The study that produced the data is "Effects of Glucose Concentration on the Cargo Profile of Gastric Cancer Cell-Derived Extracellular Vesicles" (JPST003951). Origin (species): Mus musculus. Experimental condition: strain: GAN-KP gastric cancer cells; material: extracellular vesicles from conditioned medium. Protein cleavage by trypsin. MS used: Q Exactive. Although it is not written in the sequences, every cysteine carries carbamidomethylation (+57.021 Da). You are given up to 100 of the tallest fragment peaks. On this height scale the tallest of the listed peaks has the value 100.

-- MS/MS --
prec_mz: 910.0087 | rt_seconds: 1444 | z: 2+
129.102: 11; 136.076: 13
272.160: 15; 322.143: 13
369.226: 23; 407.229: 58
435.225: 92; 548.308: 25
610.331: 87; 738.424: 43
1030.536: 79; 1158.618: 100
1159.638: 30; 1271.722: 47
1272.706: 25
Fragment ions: 136.08 imm(Y), 272.16 b3, 322.14 internal TGY, 369.23 y3, 407.23 a4, 435.23 b4, 548.31 b5, 610.33 y6, 738.42 y7, 1030.54 y9, 1158.62 y10, 1271.72 y11
What it could be:
  ITGYIIKYEKPGSPPR (99%)
PTMs: none | Elemental formula: C85H135N21O23 | Monoisotopic mass: 1818.0040 Da | Precursor mass error: -0.6 ppm | Explained intensity: 90% | Backbone bonds with an ion: 8 of 15 | Protein match: Fibronectin (Fn1, P11276) | Location: 2020-2035 | Observed mass: 1818.003 Da